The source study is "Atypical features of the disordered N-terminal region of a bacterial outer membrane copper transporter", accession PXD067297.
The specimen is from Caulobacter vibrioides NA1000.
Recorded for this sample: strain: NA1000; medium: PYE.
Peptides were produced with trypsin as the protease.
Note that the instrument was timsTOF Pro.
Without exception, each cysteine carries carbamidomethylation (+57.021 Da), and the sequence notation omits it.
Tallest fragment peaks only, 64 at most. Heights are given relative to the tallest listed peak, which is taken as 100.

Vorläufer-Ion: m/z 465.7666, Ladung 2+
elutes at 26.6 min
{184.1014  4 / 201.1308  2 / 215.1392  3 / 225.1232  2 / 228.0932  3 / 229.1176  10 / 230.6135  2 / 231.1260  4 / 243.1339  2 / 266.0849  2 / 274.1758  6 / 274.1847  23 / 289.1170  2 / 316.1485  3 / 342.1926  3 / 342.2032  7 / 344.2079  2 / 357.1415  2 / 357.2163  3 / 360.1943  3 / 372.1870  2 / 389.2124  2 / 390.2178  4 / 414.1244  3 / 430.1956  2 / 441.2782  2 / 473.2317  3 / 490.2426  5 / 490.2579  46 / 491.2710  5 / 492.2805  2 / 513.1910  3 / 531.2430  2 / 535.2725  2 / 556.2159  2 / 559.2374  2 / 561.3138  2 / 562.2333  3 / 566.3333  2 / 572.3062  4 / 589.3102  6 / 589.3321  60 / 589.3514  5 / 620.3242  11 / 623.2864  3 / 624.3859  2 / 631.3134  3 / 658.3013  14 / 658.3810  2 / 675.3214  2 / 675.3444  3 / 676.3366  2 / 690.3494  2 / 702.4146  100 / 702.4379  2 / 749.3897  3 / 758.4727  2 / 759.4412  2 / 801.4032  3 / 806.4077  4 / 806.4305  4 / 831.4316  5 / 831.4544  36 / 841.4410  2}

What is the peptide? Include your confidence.
VELVTDVR - 99%

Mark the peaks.
215.1392 int EL-CO, 225.1232 int EL-H2O, 229.1176 b2, 243.1339 int EL, 274.1847 y2, 316.1485 int VTD, 342.2032 b3, 372.1870 y3-NH3, 389.2124 y3, 441.2782 b4, 473.2317 y4-NH3, 490.2579 y4, 572.3062 y5-NH3, 589.3321 y5, 702.4146 y6, 831.4544 y7

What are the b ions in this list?
b2, b3 and b4.

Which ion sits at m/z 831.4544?
Peak at m/z 831.4544, assigned y7: the last 7 residues (ELVTDVR), charge 1+.

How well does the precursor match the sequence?
Error +0.5 ppm vs. calculated m/z 465.7664.